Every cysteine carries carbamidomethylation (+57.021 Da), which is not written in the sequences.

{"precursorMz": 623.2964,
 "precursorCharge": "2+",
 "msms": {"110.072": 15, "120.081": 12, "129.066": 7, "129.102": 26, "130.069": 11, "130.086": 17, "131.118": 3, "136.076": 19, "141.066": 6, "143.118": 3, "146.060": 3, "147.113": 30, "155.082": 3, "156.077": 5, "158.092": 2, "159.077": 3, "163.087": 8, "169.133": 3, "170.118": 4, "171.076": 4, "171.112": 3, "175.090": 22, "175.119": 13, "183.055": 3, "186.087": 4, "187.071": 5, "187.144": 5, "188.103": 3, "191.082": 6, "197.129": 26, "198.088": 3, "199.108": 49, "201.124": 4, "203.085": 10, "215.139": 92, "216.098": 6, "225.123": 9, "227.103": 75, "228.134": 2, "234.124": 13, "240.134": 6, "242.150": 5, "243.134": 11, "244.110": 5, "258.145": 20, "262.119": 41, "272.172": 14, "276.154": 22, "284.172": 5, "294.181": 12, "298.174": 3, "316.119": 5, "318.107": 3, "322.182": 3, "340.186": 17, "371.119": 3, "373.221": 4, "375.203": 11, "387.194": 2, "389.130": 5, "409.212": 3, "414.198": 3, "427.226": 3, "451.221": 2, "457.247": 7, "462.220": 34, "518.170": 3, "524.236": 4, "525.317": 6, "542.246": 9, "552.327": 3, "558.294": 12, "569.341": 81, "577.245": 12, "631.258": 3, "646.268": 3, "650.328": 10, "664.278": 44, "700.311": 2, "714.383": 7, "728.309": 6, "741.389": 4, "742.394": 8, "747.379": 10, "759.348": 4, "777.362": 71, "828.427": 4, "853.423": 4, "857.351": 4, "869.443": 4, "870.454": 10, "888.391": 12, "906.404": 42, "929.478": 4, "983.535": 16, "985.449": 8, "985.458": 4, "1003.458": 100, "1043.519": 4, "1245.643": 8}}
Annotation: y1 (147.113); y2 (276.154); y4 (462.220); y5 (577.245); y6 (664.278); y7 (777.362); y8 (906.404); y9 (1003.458); b2 (243.134); b3 (340.186); y1-H2O (129.102); y1-NH3 (130.086); y2-H2O (258.145); y6-H2O (646.268); y7-H2O (759.348); y8-H2O (888.391); y9-H2O (985.449); b2-H2O (225.123); b4-H2O (451.221); a2 (215.139); int. GE-CO (159.077); int. GE (187.071); int. PE-CO (199.108); int. LS (201.124); int. PE (227.103); int. SN[Deamidated]GE (389.130); int. PELSN[Deamidated] (542.246)
ID: ELPELSN[Deamidated]GEEK
Match confidence: 99%
Mods: deamidation on N7
Error: +0.8 ppm
Explained intensity: 55%
Backbone bonds with an ion: 8 of 10
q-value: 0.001
Protein match: Protein phosphatase 1B (LOC118275876, A0A2H1V8M8)
Location: 107-117
Stretches of unproven order: E1-L2, G8-E9

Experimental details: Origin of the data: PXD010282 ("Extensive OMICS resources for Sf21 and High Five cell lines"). Organisms in this study: Spodoptera frugiperda and Trichoplusia ni. The sample: strain: Sf21; material: cells; extract: tryptic peptides, high pH reversed-phase prefractionated; method: MaxQuant Andromeda peak list, HCD FTMS. Digested with trypsin. Fragment peaks have been charge-reduced to 1+ wherever their charge could be determined.